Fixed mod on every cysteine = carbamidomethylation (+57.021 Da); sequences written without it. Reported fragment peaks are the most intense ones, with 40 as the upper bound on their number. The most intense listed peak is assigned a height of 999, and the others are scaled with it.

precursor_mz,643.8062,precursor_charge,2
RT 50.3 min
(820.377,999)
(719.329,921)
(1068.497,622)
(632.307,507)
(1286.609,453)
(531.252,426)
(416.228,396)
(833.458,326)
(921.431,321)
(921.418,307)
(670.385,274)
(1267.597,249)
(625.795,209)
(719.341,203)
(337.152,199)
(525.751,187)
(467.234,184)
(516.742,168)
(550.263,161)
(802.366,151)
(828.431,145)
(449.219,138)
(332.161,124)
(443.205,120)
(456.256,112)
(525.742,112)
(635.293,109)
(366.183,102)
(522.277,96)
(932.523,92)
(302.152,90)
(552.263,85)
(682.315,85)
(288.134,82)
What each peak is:
- y8, 820.377
- y7, 719.329
- y10, 1068.497
- y6, 632.307
- precursor, 1286.609
- y5, 531.252
- y4, 416.228
- y9, 921.431
- b4, 467.234
- b5-H2O, 550.263
- y8-H2O, 802.366
- b4-H2O, 449.219
- y10-H2O++, 525.742
- precursor-NH3++, 635.293
- b3, 366.183
Interpretation: FAFTTSTN(+0.98)GSPR
Confidence in the match: 0.99
Precursor error: +3.1 ppm; Share of listed intensity explained: 64%; Backbone bonds with an ion: 7 of 11; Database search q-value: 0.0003; Precursor neutral mass: 1285.598 Da; Residues whose order the peaks leave open: F1-A2, G9-R12

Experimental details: Digestion was done with trypsin. Run on timsTOF HT.